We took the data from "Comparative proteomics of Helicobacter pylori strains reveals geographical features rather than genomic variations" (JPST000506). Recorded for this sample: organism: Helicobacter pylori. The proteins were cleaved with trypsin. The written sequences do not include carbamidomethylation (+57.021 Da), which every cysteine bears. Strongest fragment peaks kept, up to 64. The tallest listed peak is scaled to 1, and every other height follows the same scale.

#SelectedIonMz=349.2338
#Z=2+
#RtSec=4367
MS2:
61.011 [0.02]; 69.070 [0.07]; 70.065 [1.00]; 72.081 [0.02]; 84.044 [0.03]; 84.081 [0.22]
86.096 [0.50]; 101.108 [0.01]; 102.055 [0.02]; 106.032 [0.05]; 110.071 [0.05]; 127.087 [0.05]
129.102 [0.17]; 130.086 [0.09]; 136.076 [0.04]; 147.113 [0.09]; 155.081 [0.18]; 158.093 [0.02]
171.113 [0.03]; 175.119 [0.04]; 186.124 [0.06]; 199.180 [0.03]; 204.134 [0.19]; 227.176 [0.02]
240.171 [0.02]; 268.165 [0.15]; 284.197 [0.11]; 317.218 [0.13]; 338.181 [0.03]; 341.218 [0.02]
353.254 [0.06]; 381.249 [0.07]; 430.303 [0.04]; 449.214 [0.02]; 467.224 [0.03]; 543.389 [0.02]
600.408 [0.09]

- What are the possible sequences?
  PGLIIGK
ID confidence: 0.99

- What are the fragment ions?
  immonium P 70.065
immonium L/I 86.096
immonium K-NH3 84.081
y2 204.134
b2 155.081
y1-H2O 129.102
b3 268.165
y3 317.218
int(GLI) 284.197
y1 147.113
y6 600.408
y1-NH3 130.086
b4 381.249
a4 353.254
y2-H2O 186.124
a2 127.087
y4 430.303
int(LI-CO) 199.180
int(GL) 171.113
a3 240.171
int(LI) 227.176
y5 543.389
immonium K 101.108